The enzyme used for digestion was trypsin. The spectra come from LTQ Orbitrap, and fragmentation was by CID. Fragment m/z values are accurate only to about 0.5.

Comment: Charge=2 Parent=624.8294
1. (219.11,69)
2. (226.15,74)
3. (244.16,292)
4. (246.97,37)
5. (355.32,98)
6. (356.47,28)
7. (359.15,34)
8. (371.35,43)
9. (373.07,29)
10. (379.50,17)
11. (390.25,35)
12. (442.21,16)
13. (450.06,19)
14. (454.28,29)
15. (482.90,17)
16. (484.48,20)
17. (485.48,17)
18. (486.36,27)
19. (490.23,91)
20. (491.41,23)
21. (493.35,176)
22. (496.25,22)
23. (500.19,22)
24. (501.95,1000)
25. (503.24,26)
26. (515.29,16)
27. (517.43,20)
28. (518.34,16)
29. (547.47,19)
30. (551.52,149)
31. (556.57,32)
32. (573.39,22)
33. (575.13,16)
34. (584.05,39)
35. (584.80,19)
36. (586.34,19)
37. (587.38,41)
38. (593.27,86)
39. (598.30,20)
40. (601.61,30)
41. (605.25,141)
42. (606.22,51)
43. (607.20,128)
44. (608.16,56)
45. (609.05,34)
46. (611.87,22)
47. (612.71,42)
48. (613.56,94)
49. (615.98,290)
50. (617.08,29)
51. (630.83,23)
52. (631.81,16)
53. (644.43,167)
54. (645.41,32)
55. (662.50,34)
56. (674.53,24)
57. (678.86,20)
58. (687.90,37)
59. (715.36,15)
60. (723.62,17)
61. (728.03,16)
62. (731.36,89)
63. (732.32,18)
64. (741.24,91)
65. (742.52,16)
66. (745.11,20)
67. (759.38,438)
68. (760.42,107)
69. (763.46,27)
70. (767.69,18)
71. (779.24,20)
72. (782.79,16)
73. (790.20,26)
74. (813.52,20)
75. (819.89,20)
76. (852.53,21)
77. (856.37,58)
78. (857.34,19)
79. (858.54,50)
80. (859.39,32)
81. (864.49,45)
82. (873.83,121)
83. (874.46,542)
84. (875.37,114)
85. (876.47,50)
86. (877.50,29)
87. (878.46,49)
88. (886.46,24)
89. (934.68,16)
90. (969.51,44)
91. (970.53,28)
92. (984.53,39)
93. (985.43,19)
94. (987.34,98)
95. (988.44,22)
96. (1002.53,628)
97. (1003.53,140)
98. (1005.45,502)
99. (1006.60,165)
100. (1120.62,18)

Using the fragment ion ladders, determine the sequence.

The 2+ precursor ion, m/z 624.8294, has neutral mass 1247.644 Da.

y ions, from the C-terminus, starting at water plus a proton (19.018):
y2 244.16: +225.14 = a gap (could be K/Q + P, in either order)
y4 486.36: +242.20 = a gap (could be E + L/I, or K/Q + N, in either order)
y5 587.38: +101.02 = T
y6 644.43: +57.05 = G
y7 759.38: +114.95 = D
y8 874.46: +115.08 = D
y9 1002.53: +128.07 = K/Q
From the last y ion up to MH+: 246.12 = a gap (could be D + M, or F + V, or M(+15.99) + V, in either order)

Beginning at a proton (1.007), read the b ions from the N-terminus:
b ion 490.23: +489.22 = an unassigned stretch
b ion 605.25: +115.02 = D
b ion 763.46: +158.21 = a gap (could be A + S, or G + T, in either order)
b ion 876.47: +113.01 = L/I
b ion 1005.45: +128.98 = E
Subtracting water and the last b ion from MH+: 225.19 = a gap (could be K/Q + P, in either order)

Putting the steps together: (246.12 Da)(K/Q)DDGTLE(225.14 Da). This is not a full sequence. L is written for L/I.

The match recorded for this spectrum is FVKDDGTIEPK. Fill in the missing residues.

Gap 246.12 -> FV (246.137)
Gap 225.14 -> PK (225.148)
The whole peptide comes to 1247.640 Da, against 1247.644 measured.

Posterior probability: 99%
Identified fragments: 219.11 is a2, 226.15 is y2-H2O, 244.16 is y2, 486.36 is y4, 490.23 is b4, 491.41 is b4 isotope, 501.95 is y9++, 551.52 is y10++, 587.38 is y5, 605.25 is b5, 606.22 is b5 isotope, 615.98 is precursor-H2O++, 644.43 is y6, 759.38 is y7, 760.42 is y7 isotope, 763.46 is b7, 856.37 is y8-H2O, 874.46 is y8, 875.37 is y8 isotope, 876.47 is b8, 877.50 is b8 isotope, 984.53 is y9-H2O, 985.43 is y9-H2O isotope, 1002.53 is y9, 1003.53 is y9 isotope, 1005.45 is b9, 1006.60 is b9 isotope